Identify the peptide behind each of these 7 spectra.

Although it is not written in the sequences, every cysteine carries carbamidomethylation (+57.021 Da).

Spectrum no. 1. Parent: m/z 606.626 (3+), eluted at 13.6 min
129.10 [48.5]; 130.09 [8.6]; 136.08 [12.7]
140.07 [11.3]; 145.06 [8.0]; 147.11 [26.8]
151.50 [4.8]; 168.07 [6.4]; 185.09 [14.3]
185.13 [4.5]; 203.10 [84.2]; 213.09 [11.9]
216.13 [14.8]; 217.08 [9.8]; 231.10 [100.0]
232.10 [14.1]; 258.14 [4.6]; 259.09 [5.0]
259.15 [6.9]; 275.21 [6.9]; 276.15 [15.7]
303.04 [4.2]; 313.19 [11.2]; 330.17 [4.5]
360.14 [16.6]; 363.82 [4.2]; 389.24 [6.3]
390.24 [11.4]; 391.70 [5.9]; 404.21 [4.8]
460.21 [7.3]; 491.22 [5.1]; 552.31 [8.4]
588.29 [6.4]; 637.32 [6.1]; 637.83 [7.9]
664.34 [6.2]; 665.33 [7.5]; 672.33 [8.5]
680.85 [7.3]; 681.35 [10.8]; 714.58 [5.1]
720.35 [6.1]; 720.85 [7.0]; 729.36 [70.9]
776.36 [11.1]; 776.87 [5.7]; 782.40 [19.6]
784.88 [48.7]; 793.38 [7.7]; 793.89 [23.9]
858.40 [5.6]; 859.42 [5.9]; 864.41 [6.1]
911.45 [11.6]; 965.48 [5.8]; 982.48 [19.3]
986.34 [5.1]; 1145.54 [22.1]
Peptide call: TEEPSKYAETENYKK isolated at M+1
Posterior probability: 99%
Fragment ions:
129.10  y1-H2O
130.09  y1-NH3
136.08  Imm-Y
147.11  y1
185.09  int PS
203.10  a2
213.09  b2-H2O
216.13  int SK
231.10  b2
259.09  int EE
275.21  y2
313.19  int PSK
360.14  b3
391.70  y6++
552.31  y4
637.32  y10++
637.83  y10++ isotope
664.34  y5-NH3
672.33  b6
680.85  y11++
681.35  y5
720.35  y12-H2O++
720.85  y12-NH3++
729.36  y12++
782.40  y6
784.88  y13-H2O++
793.89  y13++
858.40  y14++
911.45  y7
982.48  y8
1145.54  y9

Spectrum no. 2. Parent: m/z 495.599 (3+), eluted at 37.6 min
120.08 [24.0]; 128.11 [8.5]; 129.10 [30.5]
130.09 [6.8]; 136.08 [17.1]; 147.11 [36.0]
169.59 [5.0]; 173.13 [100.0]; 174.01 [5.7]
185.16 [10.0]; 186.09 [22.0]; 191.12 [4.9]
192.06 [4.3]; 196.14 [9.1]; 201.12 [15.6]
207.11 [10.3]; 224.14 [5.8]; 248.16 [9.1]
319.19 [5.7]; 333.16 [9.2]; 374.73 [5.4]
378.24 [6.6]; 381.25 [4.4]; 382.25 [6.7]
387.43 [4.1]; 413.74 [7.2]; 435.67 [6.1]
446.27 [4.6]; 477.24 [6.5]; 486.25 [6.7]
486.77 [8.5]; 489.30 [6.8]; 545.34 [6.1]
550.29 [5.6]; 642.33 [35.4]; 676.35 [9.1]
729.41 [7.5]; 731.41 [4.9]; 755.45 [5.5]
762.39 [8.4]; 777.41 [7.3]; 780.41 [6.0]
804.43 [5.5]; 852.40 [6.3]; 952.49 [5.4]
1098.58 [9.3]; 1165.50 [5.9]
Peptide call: TVGQFFKDEIATK isolated at M+1
Posterior probability: 99%
Fragment ions:
120.08  Imm-F
129.10  y1-H2O
130.09  y1-NH3
147.11  y1
173.13  a2
186.09  int GQ
201.12  b2
248.16  y2
319.19  y3
333.16  int GQF
486.25  int KDEI
642.33  y11++
676.35  y6
804.43  y7
1098.58  y9

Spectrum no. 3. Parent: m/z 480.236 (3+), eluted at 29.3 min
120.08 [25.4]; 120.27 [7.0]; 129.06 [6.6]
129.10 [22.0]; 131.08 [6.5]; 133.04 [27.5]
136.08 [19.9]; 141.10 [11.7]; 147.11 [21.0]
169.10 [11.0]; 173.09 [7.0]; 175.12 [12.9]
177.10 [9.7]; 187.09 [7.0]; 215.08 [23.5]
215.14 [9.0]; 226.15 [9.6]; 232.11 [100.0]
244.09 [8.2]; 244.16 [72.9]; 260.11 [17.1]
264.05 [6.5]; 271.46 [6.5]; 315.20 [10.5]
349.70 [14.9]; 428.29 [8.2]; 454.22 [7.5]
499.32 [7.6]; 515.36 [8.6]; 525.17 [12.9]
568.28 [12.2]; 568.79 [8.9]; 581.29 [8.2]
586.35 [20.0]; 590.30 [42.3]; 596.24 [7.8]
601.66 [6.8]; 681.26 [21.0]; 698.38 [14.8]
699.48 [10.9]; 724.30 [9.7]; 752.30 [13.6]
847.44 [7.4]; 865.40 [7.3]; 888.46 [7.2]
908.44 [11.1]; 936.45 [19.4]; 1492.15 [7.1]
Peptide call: CVGGEVGATSALAPK, carrying a sodium ion in place of a proton (+21.982 Da) at an undetermined site
Posterior probability: 90%
Fragment ions:
129.06  int GA
129.10  y1-H2O
133.04  a1
141.10  int AP-CO
147.11  y1
169.10  int AP
173.09  int AT
226.15  y2-H2O
232.11  a2
244.16  y2
260.11  b2
315.20  y3
428.29  y4
499.32  y5
525.17  b5
581.29  y13-H2O++
586.35  y6
590.30  y13++
681.26  b7
724.30  a8
752.30  b8

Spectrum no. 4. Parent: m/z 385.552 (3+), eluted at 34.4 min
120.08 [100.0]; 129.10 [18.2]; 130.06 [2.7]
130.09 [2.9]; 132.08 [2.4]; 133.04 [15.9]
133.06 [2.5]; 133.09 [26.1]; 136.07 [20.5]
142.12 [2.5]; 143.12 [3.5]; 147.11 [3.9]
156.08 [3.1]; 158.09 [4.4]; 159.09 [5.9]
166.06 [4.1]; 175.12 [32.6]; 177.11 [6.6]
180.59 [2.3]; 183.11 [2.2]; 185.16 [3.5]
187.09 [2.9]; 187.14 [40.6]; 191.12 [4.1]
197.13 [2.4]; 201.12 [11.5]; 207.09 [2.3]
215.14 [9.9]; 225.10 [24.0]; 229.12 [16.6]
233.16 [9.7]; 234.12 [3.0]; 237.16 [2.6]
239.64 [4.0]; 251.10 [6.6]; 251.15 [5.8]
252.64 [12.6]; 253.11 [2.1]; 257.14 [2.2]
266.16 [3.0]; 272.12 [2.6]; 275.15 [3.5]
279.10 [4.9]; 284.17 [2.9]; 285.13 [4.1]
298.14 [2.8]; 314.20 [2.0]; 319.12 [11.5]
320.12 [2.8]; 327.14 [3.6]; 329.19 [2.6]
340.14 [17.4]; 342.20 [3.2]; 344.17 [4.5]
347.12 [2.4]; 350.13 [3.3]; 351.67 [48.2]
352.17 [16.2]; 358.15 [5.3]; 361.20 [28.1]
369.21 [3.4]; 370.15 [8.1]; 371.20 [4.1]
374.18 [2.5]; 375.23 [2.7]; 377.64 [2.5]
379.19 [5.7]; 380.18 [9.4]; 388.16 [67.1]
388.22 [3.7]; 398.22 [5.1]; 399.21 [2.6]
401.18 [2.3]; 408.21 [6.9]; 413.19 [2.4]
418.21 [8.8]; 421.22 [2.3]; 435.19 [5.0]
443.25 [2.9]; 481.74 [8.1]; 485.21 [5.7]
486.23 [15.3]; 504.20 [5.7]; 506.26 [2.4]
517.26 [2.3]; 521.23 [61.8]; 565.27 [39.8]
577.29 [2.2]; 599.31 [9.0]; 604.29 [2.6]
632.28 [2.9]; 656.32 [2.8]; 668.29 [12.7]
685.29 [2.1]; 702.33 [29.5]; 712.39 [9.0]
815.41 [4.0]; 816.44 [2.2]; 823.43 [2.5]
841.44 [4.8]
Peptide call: TIVELLN[Deamidated]SHK
Posterior probability: 90%
Fragment ions:
129.10  y1-H2O
130.09  y1-NH3
147.11  y1
187.14  a2
197.13  b2-H2O
215.14  b2
284.17  y2
314.20  b3
371.20  y3
421.22  y7++
443.25  b4
486.23  y4
599.31  y5
712.39  y6
823.43  y7-H2O
841.44  y7

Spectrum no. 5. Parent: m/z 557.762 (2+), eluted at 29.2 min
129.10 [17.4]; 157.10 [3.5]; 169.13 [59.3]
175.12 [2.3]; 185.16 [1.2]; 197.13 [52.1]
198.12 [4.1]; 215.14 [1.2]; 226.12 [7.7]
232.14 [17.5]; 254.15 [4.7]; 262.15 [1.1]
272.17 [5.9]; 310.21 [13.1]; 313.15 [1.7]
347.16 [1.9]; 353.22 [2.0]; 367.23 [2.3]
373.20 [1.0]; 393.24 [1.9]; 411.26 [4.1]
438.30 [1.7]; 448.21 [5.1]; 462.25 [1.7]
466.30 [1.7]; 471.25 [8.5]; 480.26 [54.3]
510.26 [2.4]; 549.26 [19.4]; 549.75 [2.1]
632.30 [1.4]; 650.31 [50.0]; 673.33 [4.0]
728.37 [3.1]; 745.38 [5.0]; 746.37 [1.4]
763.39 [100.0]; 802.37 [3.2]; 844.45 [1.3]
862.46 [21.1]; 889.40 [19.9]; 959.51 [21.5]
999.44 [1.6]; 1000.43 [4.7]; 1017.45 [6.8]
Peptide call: PQSEYTFSR
Posterior probability: 90%
Fragment ions:
175.12  y1
198.12  a2
226.12  b2
262.15  y2
313.15  b3
510.26  y4
673.33  y5
802.37  y6
889.40  y7
999.44  y8-H2O
1000.43  y8-NH3
1017.45  y8

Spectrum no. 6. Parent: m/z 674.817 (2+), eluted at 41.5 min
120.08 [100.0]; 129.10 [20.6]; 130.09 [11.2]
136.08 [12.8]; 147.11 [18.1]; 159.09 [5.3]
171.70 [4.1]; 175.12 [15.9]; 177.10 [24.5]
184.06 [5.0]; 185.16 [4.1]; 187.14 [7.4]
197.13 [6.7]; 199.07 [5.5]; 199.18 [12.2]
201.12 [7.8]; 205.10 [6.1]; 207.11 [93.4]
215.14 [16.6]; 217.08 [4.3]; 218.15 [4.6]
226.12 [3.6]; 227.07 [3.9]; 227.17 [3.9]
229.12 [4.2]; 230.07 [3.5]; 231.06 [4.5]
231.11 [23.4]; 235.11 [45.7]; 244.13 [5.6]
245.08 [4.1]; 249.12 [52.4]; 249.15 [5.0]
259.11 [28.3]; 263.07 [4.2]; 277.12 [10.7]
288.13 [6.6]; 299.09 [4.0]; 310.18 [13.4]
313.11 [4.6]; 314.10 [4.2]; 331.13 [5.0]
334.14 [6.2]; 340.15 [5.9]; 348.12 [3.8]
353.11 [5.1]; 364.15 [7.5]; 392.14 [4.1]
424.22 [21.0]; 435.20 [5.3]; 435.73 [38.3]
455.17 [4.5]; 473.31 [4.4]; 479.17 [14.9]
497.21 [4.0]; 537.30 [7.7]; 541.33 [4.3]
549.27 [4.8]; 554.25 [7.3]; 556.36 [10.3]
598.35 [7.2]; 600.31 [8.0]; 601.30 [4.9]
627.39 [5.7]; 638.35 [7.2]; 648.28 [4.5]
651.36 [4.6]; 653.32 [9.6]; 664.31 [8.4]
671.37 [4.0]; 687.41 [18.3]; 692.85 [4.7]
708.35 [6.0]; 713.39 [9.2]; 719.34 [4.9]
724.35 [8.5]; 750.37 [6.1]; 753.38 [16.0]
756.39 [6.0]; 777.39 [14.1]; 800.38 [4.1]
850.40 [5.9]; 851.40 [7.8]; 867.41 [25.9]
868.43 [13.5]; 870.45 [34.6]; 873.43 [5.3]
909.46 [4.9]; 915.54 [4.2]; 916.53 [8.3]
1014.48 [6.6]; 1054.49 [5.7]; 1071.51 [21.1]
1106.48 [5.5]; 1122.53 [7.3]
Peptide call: EFGFNDTINYK isolated at M+1
Posterior probability: 99%
Fragment ions:
120.08  Imm-F
129.10  y1-H2O
130.09  y1-NH3
136.08  Imm-Y
147.11  y1
249.12  a2
259.11  b2-H2O
277.12  b2
310.18  y2
313.11  int NDT-H2O
331.13  int NDT
334.14  b3
424.22  y3
537.30  y4
638.35  y5
753.38  y6
867.41  y7
1014.48  y8
1071.51  y9

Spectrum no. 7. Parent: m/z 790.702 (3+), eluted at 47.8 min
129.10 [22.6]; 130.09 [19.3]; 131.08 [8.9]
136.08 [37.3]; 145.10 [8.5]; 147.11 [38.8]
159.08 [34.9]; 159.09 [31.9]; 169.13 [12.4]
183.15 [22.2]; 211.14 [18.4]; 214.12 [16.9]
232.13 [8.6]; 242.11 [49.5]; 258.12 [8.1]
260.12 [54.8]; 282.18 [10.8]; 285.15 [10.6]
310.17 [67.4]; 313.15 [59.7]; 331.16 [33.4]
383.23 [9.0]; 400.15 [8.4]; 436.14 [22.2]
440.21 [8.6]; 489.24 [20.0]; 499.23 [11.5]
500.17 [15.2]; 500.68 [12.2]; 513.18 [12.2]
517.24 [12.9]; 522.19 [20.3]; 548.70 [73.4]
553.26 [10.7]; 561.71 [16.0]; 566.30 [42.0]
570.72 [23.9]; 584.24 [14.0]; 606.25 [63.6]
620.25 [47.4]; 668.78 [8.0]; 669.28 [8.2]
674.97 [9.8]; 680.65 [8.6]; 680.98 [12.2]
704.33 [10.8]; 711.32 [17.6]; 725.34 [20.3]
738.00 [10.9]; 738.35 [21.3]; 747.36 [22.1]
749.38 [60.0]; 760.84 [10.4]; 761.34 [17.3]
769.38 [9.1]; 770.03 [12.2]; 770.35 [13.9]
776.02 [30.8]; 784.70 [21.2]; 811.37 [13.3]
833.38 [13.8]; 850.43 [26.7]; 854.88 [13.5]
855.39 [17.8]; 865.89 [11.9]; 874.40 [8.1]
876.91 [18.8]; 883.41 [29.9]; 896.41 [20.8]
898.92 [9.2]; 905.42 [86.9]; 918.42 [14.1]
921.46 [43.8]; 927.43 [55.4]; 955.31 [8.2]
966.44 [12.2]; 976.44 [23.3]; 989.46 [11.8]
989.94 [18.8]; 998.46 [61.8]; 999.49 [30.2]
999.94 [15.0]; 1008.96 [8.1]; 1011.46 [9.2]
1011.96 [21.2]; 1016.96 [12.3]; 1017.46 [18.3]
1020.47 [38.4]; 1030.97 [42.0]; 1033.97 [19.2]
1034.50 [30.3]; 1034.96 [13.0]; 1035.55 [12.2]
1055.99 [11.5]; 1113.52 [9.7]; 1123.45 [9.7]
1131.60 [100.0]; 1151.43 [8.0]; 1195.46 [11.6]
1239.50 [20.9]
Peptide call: TGTAWGSGDATPVPLATPVNEYK and a calcium ion in place of two protons (+37.947 Da), position not fixed by the fragments
Posterior probability: 90%
Fragment ions:
129.10  y1-H2O
130.09  y1-NH3
131.08  a2
136.08  Imm-Y
147.11  y1
159.08  b2
159.09  Imm-W
183.15  int PL-CO
211.14  int PL
214.12  int VN
232.13  a3
242.11  b3-H2O
258.12  int AW
260.12  b3
282.18  int PLA
310.17  y2
313.15  b4-H2O
331.16  b4
383.23  int PLAT
440.21  int PVNE
489.24  a5
499.23  b5-H2O
517.24  b5
553.26  y4
566.30  y10++
704.33  y20+++
738.00  y21+++
749.38  y6
784.70  prec-H2O+++
850.43  y7
898.92  y17++
918.42  y18-H2O++
921.46  y8
927.43  y18++
1011.46  y19-H2O++
1011.96  y19-NH3++
1020.47  y19++
1055.99  y20++
1131.60  y10
1239.50  b13

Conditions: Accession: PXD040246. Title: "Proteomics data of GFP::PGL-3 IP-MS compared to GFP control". The sample was sourced from Caenorhabditis elegans. The protease here was trypsin. The fragmentation method was HCD, and the measurements were made on Orbitrap Exploris 480.